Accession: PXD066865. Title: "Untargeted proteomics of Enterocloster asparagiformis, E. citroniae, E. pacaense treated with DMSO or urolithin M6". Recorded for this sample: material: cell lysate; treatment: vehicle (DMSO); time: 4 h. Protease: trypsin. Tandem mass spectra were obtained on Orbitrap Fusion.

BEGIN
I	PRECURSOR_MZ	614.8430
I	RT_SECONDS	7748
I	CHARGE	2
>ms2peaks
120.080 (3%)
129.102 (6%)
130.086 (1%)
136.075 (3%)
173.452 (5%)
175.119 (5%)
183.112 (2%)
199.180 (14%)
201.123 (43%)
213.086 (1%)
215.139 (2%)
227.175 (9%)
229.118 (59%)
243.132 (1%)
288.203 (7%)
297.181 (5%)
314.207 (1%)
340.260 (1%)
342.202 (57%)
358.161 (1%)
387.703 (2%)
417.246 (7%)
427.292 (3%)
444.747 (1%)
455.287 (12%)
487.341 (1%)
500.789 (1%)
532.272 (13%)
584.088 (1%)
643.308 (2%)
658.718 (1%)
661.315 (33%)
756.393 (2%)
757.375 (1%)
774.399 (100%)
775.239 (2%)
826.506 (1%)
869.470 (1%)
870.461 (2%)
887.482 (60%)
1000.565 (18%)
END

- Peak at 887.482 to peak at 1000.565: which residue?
  Taking the difference yields 113.083, in agreement with leucine or isoleucine (L/I), residue mass 113.084.

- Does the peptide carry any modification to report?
  Nope.

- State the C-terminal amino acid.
  It is arginine (R).

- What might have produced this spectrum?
  #1 DLLILEDELR | 0.99

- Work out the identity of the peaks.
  [(774.40, "y(6)"), (887.48, "y(7)"), (229.12, "b(2)"), (342.20, "b(3)"), (201.12, "a(2)"), (661.32, "y(5)"), (1000.57, "y(8)"), (199.18, "int(LL-CO)"), (532.27, "y(4)"), (455.29, "b(4)"), (227.18, "int(LL)"), (417.25, "y(3)"), (288.20, "y(2)"), (175.12, "y(1)"), (427.29, "a(4)"), (643.31, "y(5)-H2O"), (387.70, "y(6)^2"), (215.14, "int(LE-CO)"), (756.39, "y(6)-H2O"), (870.46, "y(7)-NH3"), (243.13, "int(LE)"), (757.38, "y(6)-NH3"), (340.26, "int(LLI)"), (869.47, "y(7)-H2O"), (500.79, "y(8)^2"), (358.16, "int(LED)"), (314.21, "a(3)")]

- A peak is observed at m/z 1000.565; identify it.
  m/z 1000.565 is identified as y(8), representing the last 8 residues (LILEDELR), charge 1+.

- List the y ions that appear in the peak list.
  y1, y2, y3, y4, y5, y6, y7 and y8.